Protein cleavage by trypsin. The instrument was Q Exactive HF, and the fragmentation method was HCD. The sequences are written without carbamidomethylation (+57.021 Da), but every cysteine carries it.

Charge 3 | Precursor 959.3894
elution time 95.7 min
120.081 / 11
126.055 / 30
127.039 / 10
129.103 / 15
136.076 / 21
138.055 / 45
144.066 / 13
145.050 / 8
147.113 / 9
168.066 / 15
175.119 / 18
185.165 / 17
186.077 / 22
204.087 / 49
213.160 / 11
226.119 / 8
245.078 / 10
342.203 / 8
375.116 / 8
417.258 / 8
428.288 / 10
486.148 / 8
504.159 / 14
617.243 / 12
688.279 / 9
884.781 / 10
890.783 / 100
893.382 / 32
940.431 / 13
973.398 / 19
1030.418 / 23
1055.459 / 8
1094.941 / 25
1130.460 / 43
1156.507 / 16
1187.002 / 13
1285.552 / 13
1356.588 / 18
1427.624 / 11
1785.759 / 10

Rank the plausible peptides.
1) DGSDELAENCPTCAAETDFTCDNKR (prob. 0.99)

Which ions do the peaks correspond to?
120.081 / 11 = imm. F
126.055 / 30 = unassigned
127.039 / 10 = unassigned
129.103 / 15 = unassigned
136.076 / 21 = unassigned
138.055 / 45 = unassigned
144.066 / 13 = unassigned
145.050 / 8 = unassigned
147.113 / 9 = unassigned
168.066 / 15 = unassigned
175.119 / 18 = y1
185.165 / 17 = unassigned
186.077 / 22 = unassigned
204.087 / 49 = unassigned
213.160 / 11 = unassigned
226.119 / 8 = unassigned
245.078 / 10 = int(DE)
342.203 / 8 = unassigned
375.116 / 8 = b4
417.258 / 8 = y3
428.288 / 10 = unassigned
486.148 / 8 = b5-H2O
504.159 / 14 = b5
617.243 / 12 = b6
688.279 / 9 = b7
884.781 / 10 = unassigned
890.783 / 100 = unassigned
893.382 / 32 = y15^2+
940.431 / 13 = y7
973.398 / 19 = y16^2+
1030.418 / 23 = y17^2+
1055.459 / 8 = y8
1094.941 / 25 = y18^2+
1130.460 / 43 = y19^2+
1156.507 / 16 = y9
1187.002 / 13 = y20^2+
1285.552 / 13 = y10
1356.588 / 18 = y11
1427.624 / 11 = y12
1785.759 / 10 = y15

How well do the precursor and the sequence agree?
Since the calculated m/z is 959.3850, the error works out to +4.6 ppm.

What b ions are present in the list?
b4, b5, b6 and b7.

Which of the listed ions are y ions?
y1, y3, y7, y8, y9, y10, y11, y12, y15, y16, y17, y18, y19 and y20.

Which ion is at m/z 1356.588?
The peak at m/z 1356.588 is the ion y11, which here means the last 11 residues (AETDFTCDNKR), charge 1+.